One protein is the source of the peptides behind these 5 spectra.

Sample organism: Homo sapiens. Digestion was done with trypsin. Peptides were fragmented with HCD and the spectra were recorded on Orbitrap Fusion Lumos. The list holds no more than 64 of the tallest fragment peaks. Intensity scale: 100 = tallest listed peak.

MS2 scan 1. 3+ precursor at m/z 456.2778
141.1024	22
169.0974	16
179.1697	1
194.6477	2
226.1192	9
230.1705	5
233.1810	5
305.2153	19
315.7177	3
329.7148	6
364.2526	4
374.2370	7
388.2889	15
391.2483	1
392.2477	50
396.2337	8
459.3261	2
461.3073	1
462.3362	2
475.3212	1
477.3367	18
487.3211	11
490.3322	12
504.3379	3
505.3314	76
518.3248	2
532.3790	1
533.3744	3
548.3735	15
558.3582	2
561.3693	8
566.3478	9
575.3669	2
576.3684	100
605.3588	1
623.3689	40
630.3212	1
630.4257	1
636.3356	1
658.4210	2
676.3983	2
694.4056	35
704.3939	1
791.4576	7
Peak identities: 566.3478 is y(2); 623.3689 is y(3); 694.4056 is y(4); 791.4576 is y(5); 396.2337 is y(5)++; 392.2477 is b(1); 505.3314 is b(2); 576.3684 is b(3); 605.3588 is y(3)-H2O; 676.3983 is y(4)-H2O; 487.3211 is b(2)-H2O; 558.3582 is b(3)-H2O; 364.2526 is a(1); 477.3367 is a(2); 548.3735 is a(3); 141.1024 is internal AP-CO; 169.0974 is internal AP; 226.1192 is internal PAG; 462.3362 is internal GK(tmtpro)-CO; 490.3322 is internal GK(tmtpro); 561.3693 is internal AGK(tmtpro); 658.4210 is internal PAGK(tmtpro); 305.2153 is tag ion
Likeliest peptide: (tmtpro)-SLAPAGK(tmtpro)D
ID confidence: near certain
Close rivals: none found

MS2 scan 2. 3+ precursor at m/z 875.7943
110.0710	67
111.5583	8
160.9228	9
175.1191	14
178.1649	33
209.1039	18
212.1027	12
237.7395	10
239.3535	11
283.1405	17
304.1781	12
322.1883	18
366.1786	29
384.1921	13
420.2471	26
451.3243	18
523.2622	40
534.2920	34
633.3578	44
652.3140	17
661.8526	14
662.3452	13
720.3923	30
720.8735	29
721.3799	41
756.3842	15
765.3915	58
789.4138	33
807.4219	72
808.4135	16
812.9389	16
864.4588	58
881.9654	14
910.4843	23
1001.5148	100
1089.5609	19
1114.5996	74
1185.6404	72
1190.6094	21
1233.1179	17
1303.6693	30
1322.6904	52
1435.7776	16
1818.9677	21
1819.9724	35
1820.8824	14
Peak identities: 175.1191 is y(1); 322.1883 is y(2); 523.2622 is y(5); 652.3140 is y(6); 765.3915 is y(7); 864.4588 is y(8); 1001.5148 is y(9); 1114.5996 is y(10); 1185.6404 is y(11); 1322.6904 is y(12); 661.8526 is y(12)++; 1435.7776 is y(13); 1818.9677 is y(18); 420.2471 is b(1); 534.2920 is b(2); 633.3578 is b(3); 720.3923 is b(4); 807.4219 is b(5); 1089.5609 is b(9); 1190.6094 is b(10); 1303.6693 is b(11); 720.8735 is b(12)++; 756.3842 is b(13)++; 812.9389 is b(14)++; 304.1781 is y(2)-H2O; 789.4138 is b(5)-H2O; 209.1039 is internal HA; 212.1027 is internal PGG; 283.1405 is internal PGGA; 110.0710 is H immonium; 721.3799 is b(12)++ iso1; 1819.9724 is y(18) iso1
Likeliest peptide: (tmtpro)-DNVSSPGGATIHALHVLESGGFR
ID confidence: near certain
Close rivals: none found

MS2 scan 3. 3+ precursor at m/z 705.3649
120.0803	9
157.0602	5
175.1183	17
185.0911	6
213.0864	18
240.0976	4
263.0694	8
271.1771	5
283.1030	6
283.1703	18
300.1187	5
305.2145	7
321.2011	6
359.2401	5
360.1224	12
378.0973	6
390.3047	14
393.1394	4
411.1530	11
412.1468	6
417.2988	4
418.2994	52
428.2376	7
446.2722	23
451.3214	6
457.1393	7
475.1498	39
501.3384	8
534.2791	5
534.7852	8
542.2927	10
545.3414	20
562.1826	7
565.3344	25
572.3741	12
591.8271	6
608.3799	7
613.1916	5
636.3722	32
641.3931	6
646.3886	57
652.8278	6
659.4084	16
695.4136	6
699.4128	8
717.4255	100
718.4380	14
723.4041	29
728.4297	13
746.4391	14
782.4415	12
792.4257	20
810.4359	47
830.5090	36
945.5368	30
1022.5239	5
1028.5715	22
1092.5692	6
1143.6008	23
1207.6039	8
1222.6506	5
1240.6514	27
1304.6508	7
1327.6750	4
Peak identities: 175.1183 is y(1); 359.2401 is y(3); 446.2722 is y(4); 545.3414 is y(5); 646.3886 is y(6); 717.4255 is y(7); 830.5090 is y(8); 945.5368 is y(9); 1092.5692 is y(10); 1207.6039 is y(11); 1304.6508 is y(12); 652.8278 is y(12)++; 418.2994 is b(1); 565.3344 is b(2); 636.3722 is b(3); 723.4041 is b(4); 810.4359 is b(5); 1022.5239 is b(7); 271.1771 is y(2)-NH3; 699.4128 is y(7)-H2O; 1028.5715 is y(10)-CH4SO; 1143.6008 is y(11)-CH4SO; 1240.6514 is y(12)-CH4SO; 501.3384 is b(2)-CH4SO; 572.3741 is b(3)-CH4SO; 659.4084 is b(4)-CH4SO; 746.4391 is b(5)-CH4SO; 792.4257 is b(5)-H2O; 390.3047 is a(1); 608.3799 is a(3); 695.4136 is a(4); 782.4415 is a(5); 185.0911 is internal SP; 213.0864 is internal PD; 263.0694 is internal DM(ox); 300.1187 is internal SPD; 360.1224 is internal PDM(ox); 378.0973 is internal DM(ox)D; 475.1498 is internal PDM(ox)D; 305.2145 is tag ion
Likeliest peptide: (tmtpro)-IM(ox)ASSPDM(ox)DLATVSALR
ID confidence: near certain
Close rivals: none found

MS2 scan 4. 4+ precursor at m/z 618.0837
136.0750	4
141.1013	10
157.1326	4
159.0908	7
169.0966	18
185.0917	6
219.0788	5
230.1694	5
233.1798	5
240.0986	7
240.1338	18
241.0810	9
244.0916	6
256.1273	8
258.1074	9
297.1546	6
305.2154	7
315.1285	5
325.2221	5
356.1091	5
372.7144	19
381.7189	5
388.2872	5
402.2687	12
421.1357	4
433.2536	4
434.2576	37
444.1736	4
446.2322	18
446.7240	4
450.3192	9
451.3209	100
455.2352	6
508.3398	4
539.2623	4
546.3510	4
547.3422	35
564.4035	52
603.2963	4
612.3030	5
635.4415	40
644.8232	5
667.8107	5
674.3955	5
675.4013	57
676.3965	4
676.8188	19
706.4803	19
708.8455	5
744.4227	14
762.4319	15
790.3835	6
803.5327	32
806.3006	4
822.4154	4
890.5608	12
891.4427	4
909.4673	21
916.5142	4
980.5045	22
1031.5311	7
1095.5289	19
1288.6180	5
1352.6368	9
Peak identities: 451.3209 is y(1); 564.4035 is y(2); 635.4415 is y(3); 706.4803 is y(4); 803.5327 is y(5); 402.2687 is y(5)++; 890.5608 is y(6); 434.2576 is b(1); 547.3422 is b(2); 675.4013 is b(3); 762.4319 is b(4); 909.4673 is b(5); 980.5045 is b(6); 1095.5289 is b(7); 1352.6368 is b(9); 744.4227 is b(4)-H2O; 1031.5311 is b(7)-CH4SO; 141.1013 is internal PA-CO; 169.0966 is internal PA; 185.0917 is internal SP; 219.0788 is internal M(ox)A; 240.0986 is internal QE-H2O; 240.1338 is internal PAA; 244.0916 is internal DQ; 256.1273 is internal SPA; 258.1074 is internal QE; 315.1285 is internal ADQ; 421.1357 is internal SM(ox)AD; 444.1736 is internal ADQE; 305.2154 is tag ion
Likeliest peptide: (tmtpro)-ELQSM(ox)ADQEQVSPAAIK(tmtpro)
ID confidence: near certain
Close rivals: none found

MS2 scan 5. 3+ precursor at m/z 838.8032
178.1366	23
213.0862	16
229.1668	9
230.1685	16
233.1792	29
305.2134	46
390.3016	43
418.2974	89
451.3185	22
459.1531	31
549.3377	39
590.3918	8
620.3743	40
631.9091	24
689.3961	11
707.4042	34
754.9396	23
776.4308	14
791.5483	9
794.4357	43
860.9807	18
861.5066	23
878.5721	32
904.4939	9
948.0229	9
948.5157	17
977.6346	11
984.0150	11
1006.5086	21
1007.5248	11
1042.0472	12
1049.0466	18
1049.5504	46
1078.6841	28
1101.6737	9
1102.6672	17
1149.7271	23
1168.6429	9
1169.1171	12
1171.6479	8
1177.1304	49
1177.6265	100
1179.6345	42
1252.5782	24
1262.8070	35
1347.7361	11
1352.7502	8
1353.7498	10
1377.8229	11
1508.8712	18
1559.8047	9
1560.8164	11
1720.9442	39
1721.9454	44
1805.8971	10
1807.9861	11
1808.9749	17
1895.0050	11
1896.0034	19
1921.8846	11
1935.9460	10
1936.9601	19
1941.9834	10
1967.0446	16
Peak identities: 451.3185 is y(1); 791.5483 is y(4); 878.5721 is y(5); 977.6346 is y(6); 1078.6841 is y(7); 1149.7271 is y(8); 1262.8070 is y(9); 631.9091 is y(9)++; 1377.8229 is y(10); 1508.8712 is y(11); 754.9396 is y(11)++; 1720.9442 is y(13); 860.9807 is y(13)++; 1807.9861 is y(14); 904.4939 is y(14)++; 1895.0050 is y(15); 948.0229 is y(15)++; 1049.0466 is y(17)++; 418.2974 is b(1); 549.3377 is b(2); 620.3743 is b(3); 707.4042 is b(4); 794.4357 is b(5); 1006.5086 is b(7); 1252.5782 is b(9); 590.3918 is y(2)-NH3; 689.3961 is b(4)-H2O; 776.4308 is b(5)-H2O; 390.3016 is a(1); 213.0862 is internal PD; 459.1531 is internal PDMD; 305.2134 is tag ion; 1721.9454 is y(13) iso1; 1808.9749 is y(14) iso1; 1896.0034 is y(15) iso1
Likeliest peptide: (tmtpro)-IMASSPDMDLATVSALRK(tmtpro)
ID confidence: near certain
Close rivals: none found

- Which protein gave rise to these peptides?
  Pyrroline-5-carboxylate reductase 1, mitochondrial (PYCR1, P32322).

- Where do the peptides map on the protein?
  IMASSPDMDLATVSALR (30-46), IMASSPDMDLATVSALRK (30-47), DNVSSPGGATIHALHVLESGGFR (229-251), ELQSMADQEQVSPAAIK (267-283), SLAPAGKD (312-319).

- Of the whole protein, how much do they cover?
  A total of 66 of 319 residues (21%).